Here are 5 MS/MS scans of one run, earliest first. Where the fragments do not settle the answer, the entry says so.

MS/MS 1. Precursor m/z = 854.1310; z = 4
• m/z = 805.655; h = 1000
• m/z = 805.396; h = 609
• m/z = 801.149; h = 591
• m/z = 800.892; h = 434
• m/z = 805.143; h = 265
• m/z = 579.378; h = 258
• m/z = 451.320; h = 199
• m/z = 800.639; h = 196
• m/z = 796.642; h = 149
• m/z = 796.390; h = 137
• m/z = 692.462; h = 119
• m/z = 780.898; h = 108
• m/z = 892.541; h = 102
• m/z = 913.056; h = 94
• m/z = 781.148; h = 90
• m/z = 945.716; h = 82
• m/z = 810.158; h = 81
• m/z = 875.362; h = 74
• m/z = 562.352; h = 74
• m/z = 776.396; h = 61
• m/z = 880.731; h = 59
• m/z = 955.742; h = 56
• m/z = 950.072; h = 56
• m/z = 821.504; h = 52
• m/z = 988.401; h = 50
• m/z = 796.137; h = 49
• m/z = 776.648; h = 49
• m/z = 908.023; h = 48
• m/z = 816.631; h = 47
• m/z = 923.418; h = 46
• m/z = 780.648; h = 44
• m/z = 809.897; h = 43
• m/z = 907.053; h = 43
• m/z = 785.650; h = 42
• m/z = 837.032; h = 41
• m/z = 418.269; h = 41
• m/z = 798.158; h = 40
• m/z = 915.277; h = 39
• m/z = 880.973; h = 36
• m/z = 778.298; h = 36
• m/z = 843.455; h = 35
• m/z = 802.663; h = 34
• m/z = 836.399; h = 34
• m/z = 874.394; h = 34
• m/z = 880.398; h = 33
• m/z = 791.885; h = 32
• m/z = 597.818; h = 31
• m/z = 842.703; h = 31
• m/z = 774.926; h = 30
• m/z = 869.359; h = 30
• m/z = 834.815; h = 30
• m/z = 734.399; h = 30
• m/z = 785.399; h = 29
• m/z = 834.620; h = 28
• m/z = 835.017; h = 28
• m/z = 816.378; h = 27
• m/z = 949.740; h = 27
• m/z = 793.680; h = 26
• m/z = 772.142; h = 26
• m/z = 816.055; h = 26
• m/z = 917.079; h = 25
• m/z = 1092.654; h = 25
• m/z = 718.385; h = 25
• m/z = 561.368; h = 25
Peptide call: [+304.2071]-HLS[+79.9663]NSS[+79.9663]S[+79.9663]HSGDTSQQHSSIAELQK[+304.2071] (very weak, 15%) or [+304.2071]-HLS[+79.9663]NSSS[+79.9663]HS[+79.9663]GDTSQQHSSIAELQK[+304.2071] (very weak, 10%) or [+304.2071]-HLS[+79.9663]NSS[+79.9663]SHS[+79.9663]GDTSQQHSSIAELQK[+304.2071] (very weak, 10%) or [+304.2071]-HLSNSS[+79.9663]S[+79.9663]HS[+79.9663]GDTSQQHSSIAELQK[+304.2071] (very weak, 10%)
Positional isomers that this scan does not fully resolve.
Peaks accounted for for the leading candidate:
y1+: 451.320
y2+: 579.378
y3+: 692.462
y4+: 821.504
y5+: 892.541
y7+: 1092.654
y13++: 880.973
b4+: 836.399
b21+++: 908.023
b22+++: 945.716
b23+++: 988.401
y2-H2O+: 561.368
y2-NH3+: 562.352
b11-H3PO4++: 778.298

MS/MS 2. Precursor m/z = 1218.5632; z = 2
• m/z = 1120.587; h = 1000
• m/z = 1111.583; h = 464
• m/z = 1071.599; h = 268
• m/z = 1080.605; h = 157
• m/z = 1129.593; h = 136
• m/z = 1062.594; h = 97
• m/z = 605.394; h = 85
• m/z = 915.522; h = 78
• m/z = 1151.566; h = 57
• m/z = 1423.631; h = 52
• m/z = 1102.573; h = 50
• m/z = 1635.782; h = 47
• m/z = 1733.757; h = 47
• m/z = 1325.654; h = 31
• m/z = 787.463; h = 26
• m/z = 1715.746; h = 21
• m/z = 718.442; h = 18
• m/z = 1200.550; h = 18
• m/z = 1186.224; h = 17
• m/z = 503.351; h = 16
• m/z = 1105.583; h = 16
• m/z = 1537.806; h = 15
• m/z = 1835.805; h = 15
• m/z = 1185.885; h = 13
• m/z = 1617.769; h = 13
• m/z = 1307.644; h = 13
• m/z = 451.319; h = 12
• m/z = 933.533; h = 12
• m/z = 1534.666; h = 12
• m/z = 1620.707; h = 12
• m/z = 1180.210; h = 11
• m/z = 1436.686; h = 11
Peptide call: [+304.2071]-VVSQS[+79.9663]QPGS[+79.9663]RSSS[+79.9663]PGK[+304.2071] (very weak, 30%) or [+304.2071]-VVSQS[+79.9663]QPGSRSS[+79.9663]S[+79.9663]PGK[+304.2071] (very weak, 20%) or [+304.2071]-VVSQS[+79.9663]QPGSRS[+79.9663]SS[+79.9663]PGK[+304.2071] (very weak, 20%) or [+304.2071]-VVSQS[+79.9663]QPGS[+79.9663]RSS[+79.9663]SPGK[+304.2071] (very weak, 5%)
Positional isomers that this scan does not fully resolve.
Peaks accounted for for the leading candidate:
y1+: 451.319
y3+: 605.394
y10+: 1423.631
b2+: 503.351
b4+: 718.442
y10-H3PO4+: 1325.654
y11-NH3+: 1534.666
y12-H3PO4+: 1620.707
y14-H3PO4+: 1835.805
b5-H3PO4+: 787.463
b6-H3PO4+: 915.522
b13-H3PO4+: 1733.757

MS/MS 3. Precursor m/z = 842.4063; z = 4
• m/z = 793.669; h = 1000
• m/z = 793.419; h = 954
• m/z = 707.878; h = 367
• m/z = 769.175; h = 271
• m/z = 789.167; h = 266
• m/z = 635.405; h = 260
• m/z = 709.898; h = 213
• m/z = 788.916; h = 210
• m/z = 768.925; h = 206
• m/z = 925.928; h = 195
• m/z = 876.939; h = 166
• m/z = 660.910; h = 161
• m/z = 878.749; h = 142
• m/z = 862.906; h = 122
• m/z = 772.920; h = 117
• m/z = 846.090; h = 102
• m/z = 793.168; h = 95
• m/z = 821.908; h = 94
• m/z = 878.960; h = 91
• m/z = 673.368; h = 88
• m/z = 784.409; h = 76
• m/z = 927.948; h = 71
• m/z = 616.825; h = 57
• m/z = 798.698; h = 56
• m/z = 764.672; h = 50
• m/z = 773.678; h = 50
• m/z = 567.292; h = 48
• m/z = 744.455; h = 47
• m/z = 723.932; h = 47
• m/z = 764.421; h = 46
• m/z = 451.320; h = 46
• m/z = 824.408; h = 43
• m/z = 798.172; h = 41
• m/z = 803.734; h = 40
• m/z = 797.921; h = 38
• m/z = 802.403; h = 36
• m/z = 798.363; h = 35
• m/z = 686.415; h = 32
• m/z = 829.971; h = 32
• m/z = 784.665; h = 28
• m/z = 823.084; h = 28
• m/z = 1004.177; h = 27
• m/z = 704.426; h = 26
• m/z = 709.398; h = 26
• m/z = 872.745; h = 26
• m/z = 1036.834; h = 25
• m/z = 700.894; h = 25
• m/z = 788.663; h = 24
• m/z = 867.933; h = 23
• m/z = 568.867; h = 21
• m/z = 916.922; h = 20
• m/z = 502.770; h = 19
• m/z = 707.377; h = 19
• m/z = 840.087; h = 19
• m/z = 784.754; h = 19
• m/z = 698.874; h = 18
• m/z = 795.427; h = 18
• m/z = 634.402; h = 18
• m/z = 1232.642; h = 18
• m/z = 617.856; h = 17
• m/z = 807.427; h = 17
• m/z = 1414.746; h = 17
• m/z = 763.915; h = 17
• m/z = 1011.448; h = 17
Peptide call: [+304.2071]-SPERTEEVLS[+79.9663]PDGS[+79.9663]PSK[+304.2071]S[+79.9663]PSK[+304.2071] (strong, 95%)
Monoisotopic mass: 3365.6016 Da
Order taken from the database: S1-E6, P11-D12, G13-S14, P15-S16, P19-S20
Peaks accounted for:
y1+: 451.320
y3+: 635.405
y4+: 802.403
y5++: 617.856
y7++: 709.898
y9++: 821.908
y11++: 927.948
y12++: 1011.448
b6++: 502.770
b7++: 567.292
b8+: 1232.642
b8++: 616.825
b9++: 673.368
b12++: 862.906
y4-H3PO4+: 704.426
y5-H3PO4++: 568.867
y7-H3PO4++: 660.910
y7-H2O++: 700.894
y9-H3PO4++: 772.920
y11-H3PO4++: 878.960
b10-H3PO4+: 1414.746
b10-H3PO4++: 707.878
b14-H3PO4++: 925.928

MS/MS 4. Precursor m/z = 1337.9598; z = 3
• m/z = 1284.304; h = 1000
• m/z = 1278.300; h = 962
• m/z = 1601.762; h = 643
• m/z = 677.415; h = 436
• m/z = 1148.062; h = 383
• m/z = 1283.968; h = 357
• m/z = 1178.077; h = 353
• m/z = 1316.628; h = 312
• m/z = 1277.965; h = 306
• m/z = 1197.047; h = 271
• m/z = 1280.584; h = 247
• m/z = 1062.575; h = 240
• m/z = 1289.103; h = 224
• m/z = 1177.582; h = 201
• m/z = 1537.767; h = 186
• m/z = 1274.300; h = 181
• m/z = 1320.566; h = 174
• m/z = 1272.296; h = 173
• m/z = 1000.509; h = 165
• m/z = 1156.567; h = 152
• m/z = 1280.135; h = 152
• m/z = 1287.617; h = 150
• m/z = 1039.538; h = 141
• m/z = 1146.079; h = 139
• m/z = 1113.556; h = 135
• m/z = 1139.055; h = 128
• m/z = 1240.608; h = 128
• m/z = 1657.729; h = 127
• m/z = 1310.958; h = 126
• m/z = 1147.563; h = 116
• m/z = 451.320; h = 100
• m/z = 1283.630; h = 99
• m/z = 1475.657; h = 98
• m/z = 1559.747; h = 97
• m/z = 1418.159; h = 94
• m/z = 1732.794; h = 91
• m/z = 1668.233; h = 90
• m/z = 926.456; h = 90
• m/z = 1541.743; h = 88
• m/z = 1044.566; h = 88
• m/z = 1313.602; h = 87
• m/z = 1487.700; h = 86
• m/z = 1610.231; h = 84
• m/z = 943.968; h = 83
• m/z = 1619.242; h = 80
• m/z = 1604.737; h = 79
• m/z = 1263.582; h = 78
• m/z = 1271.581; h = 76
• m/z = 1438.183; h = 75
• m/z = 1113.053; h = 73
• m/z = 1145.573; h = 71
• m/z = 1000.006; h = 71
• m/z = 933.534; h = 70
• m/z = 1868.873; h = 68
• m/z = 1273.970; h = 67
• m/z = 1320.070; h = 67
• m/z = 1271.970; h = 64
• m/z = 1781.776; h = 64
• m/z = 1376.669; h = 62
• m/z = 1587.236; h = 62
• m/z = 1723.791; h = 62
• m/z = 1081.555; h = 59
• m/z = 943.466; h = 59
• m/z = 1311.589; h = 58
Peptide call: [+304.2071]-SGSGM[+15.9949]SVISSSSVDQRLPEEPSS[+79.9663]EDEQQPEK[+304.2071] via the M+1 peak (weak, 55%) or [+304.2071]-SGSGM[+15.9949]SVISSSSVDQRLPEEPS[+79.9663]SEDEQQPEK[+304.2071] via the M+1 peak (very weak, 35%)
Positional isomers that this scan does not fully resolve.
Peaks accounted for for the leading candidate:
y1+: 451.320
y3+: 677.415
y5+: 933.534
y6+: 1062.575
y11+: 1657.729
b7+: 926.456
b8+: 1039.538
b14+: 1601.762
b16++: 943.466
b17++: 1000.006
b19++: 1113.053
y6-H2O+: 1044.566
y11-H3PO4+: 1559.747
y17-H3PO4++: 1156.567
y17-NH3++: 1197.047
b14-CH4SO+: 1537.767
b16++ 13C: 943.968
b17++ 13C: 1000.509
b19++ 13C: 1113.556

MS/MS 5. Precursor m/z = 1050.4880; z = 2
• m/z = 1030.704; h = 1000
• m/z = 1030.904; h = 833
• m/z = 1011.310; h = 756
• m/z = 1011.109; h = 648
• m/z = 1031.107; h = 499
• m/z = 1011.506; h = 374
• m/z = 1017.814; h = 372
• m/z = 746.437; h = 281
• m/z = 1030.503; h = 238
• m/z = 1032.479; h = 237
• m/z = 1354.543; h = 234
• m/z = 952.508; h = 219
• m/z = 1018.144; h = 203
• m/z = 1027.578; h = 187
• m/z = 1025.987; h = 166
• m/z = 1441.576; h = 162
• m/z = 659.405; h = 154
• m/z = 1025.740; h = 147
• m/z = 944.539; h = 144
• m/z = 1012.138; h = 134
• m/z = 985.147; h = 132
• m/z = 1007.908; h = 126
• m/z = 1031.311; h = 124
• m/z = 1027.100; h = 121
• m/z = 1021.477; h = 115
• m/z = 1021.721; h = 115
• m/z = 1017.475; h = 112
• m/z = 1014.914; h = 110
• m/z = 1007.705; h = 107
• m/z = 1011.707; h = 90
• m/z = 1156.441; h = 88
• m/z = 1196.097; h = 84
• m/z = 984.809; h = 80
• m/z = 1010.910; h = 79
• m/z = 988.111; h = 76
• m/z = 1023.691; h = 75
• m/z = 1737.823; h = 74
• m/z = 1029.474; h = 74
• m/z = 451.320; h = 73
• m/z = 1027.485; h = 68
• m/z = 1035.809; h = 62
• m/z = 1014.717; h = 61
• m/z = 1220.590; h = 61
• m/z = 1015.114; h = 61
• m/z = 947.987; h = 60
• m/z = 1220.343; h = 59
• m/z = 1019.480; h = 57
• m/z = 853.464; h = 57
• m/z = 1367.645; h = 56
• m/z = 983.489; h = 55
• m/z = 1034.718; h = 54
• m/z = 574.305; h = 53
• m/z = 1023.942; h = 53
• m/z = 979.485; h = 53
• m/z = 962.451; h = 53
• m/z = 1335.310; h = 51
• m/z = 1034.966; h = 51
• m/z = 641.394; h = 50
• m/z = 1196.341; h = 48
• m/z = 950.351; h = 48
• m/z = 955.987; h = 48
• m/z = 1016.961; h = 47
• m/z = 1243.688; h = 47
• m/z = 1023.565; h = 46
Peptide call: [+304.2071]-PASVSPTTPTS[+79.9663]PTEGEAS (moderate, 75%)
Peaks accounted for:
y11+: 1156.441
y13+: 1354.543
y14+: 1441.576
b4+: 659.405
b5+: 746.437
b7+: 944.539
b10+: 1243.688
b14+: 1737.823
b4-H2O+: 641.394
b8-H2O+: 1027.578

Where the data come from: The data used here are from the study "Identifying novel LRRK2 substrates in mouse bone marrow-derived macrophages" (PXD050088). The biological source of the sample is Mus musculus. Conditions of this sample: material: bone marrow-derived macrophages. Protease: trypsin. Spectra were recorded on Orbitrap Eclipse using CID fragmentation.